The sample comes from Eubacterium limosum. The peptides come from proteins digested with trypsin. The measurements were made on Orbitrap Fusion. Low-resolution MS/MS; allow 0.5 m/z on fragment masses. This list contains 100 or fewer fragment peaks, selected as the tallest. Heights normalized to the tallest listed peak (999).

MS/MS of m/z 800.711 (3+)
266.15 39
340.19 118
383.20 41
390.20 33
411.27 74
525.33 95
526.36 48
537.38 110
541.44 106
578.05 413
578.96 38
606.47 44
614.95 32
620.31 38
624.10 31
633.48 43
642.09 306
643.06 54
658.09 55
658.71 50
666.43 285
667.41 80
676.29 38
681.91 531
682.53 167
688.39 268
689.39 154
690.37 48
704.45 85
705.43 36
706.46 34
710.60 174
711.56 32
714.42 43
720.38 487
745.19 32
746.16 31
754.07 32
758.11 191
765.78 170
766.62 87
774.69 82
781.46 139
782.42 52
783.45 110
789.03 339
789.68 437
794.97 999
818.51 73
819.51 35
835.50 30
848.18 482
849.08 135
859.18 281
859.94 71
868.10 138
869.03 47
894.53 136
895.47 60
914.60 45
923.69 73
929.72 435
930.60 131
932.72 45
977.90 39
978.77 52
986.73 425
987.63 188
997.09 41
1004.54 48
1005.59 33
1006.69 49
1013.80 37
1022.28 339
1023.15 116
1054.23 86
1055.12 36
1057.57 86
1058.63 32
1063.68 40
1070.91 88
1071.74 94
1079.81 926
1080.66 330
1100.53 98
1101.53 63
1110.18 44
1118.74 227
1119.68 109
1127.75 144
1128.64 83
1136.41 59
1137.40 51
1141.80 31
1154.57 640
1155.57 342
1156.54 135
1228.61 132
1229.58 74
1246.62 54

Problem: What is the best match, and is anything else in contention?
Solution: ELDANYFQHKPYLDEFNEK
Confidence in the match: 0.99

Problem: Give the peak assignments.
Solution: 794.97 (precursor-H2O+++), 1079.81 (y17++), 1154.57 (y9), 681.91 (y16+++), 720.38 (y17+++), 848.18 (y13++), 929.72 (y14++), 986.73 (y15++), 578.05 (y9++), 1155.57 (y9 isotope), 1022.28 (y16++), 642.09 (y10++), 666.43 (y5), 859.18 (b14-H2O++), 688.39 (b6-H2O), 1118.74 (b9 or b18-H2O++), 758.11 (y18+++), 710.60 (y11++), 1127.75 (b18++), 781.46 (y6), 868.10 (b14++), 894.53 (y7), 1228.61 (b10-H2O), 340.19 (b3-H2O), 537.38 (y4), 1100.53 (b9-H2O), 525.33 (b5-H2O), 1057.57 (y8), 1054.23 (b17-H2O++), 774.69 (y12++), 667.41 (y5 isotope), 411.27 (b4-H2O), 1229.58 (b10-H2O isotope), 1101.53 (b9-H2O isotope), 895.47 (y7 isotope), 1246.62 (b10), 782.42 (y6 isotope), 932.72 (b15++), 390.20 (y3), 1058.63 (y8 isotope), 754.07 (b12++), 624.10 (b10++), 835.50 (b7-H2O)

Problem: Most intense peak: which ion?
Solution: The annotation at m/z 794.97 is precursor-H2O+++, which stands for the whole peptide after loss of water.